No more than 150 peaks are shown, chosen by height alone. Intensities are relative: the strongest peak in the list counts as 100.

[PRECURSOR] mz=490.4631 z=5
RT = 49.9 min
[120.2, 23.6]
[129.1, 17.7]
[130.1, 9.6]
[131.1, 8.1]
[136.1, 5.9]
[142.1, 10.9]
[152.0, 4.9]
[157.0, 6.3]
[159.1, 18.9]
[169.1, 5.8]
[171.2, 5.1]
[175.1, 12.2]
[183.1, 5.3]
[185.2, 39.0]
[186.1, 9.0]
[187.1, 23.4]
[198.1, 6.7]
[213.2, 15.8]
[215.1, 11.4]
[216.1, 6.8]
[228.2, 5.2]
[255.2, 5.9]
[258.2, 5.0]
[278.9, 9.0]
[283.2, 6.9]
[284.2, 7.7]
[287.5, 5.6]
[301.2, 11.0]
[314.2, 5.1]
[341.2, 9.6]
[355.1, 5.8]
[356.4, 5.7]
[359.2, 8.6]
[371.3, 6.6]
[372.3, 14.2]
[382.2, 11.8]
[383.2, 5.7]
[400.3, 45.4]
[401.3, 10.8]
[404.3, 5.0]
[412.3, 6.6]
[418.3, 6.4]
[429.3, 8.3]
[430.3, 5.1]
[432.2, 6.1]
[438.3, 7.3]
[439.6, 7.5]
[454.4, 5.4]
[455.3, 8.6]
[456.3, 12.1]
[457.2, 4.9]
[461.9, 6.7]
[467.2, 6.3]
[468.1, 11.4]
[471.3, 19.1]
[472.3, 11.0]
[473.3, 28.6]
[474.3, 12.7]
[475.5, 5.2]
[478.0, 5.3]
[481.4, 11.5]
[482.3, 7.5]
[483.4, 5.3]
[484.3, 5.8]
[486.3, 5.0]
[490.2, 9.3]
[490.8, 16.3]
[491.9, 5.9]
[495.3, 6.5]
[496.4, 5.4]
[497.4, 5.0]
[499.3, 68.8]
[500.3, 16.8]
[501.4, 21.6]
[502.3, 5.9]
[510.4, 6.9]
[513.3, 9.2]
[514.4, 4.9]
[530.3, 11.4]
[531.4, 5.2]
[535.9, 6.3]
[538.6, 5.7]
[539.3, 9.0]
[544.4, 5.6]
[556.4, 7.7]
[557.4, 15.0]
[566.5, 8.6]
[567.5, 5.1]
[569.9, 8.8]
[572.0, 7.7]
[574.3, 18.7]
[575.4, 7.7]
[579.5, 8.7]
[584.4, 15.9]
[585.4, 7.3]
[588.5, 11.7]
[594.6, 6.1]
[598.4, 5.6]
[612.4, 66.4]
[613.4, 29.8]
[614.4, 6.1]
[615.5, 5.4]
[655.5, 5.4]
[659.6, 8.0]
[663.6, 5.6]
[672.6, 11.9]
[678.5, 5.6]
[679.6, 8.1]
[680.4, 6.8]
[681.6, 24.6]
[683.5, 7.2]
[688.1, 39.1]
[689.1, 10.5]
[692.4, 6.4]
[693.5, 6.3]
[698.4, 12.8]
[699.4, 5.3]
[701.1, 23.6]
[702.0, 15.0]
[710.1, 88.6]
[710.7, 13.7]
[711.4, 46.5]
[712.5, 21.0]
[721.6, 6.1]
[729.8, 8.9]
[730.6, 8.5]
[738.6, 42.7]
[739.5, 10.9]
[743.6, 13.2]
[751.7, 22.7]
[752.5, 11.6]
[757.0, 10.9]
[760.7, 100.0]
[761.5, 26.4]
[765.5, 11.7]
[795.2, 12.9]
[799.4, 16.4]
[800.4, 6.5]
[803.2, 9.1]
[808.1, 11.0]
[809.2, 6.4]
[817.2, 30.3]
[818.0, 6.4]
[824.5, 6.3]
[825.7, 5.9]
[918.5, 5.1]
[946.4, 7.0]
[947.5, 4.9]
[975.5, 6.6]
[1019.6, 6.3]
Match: QGQGQLVTC(+57.02)SGAFK(+43.01)EGSLRIIR (confidence 0.60)
Precursor neutral mass: 2447.279 Da
Peaks accounted for:
| m/z | ion |
|---|---|
| 120.2 | imm F |
| 175.1 | y1 |
| 314.2 | b3 |
| 371.3 | b4 |
| 481.4 | b5-H2O |
| 499.3 | b5 |
| 500.3 | b5 isotope |
| 557.4 | y4 |
| 612.4 | b6 |
| 613.4 | b6 isotope |
| 711.4 | b7 |
| 712.5 | b7 isotope |

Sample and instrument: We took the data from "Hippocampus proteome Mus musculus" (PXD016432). Sample species: Mus musculus. The enzyme used for digestion was trypsin. Precursors were fragmented using HCD; instrument: Orbitrap Fusion ETD. Fragment tolerance: 0.5 m/z.